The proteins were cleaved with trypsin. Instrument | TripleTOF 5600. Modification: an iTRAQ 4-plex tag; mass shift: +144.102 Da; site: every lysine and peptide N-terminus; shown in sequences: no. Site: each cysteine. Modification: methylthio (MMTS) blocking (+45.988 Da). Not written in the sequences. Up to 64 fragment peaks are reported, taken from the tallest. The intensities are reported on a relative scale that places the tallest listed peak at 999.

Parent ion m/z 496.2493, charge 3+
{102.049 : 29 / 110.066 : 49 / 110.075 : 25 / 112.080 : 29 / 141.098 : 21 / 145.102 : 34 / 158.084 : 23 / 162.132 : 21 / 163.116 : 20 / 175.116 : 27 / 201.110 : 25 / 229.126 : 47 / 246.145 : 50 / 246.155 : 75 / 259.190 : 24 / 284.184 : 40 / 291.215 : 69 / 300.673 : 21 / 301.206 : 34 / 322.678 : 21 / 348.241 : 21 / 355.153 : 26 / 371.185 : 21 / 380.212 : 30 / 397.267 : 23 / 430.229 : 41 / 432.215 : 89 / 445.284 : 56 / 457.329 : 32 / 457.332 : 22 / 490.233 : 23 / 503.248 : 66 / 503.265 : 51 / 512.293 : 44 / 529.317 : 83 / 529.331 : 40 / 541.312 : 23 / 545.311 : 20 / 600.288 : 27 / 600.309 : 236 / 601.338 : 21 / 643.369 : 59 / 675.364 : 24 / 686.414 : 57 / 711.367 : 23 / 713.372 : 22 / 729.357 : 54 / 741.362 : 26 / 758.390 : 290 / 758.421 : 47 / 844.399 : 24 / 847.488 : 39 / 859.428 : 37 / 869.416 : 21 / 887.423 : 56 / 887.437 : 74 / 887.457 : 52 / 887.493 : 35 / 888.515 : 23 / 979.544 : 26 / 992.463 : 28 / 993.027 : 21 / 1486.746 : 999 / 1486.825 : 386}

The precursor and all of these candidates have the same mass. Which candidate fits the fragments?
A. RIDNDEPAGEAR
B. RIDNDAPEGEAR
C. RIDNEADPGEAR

Chosen: A (RIDNDEPAGEAR). Matched fragment ions of the b and y series: 11 for A, 8 for B and 6 for C.

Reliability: 0.99
Fragment assignments:
mz,ion
758.390,b5
600.309,y6
432.215,y4
529.317,b3
246.155,y2
887.437,b6
643.369,b4
729.357,y7
503.265,y5
229.126,y2-NH3
512.293,b3-NH3
301.206,b1
175.116,y1
741.362,b5-NH3
397.267,b2-NH3
869.416,b6-H2O
371.185,b5-NH3++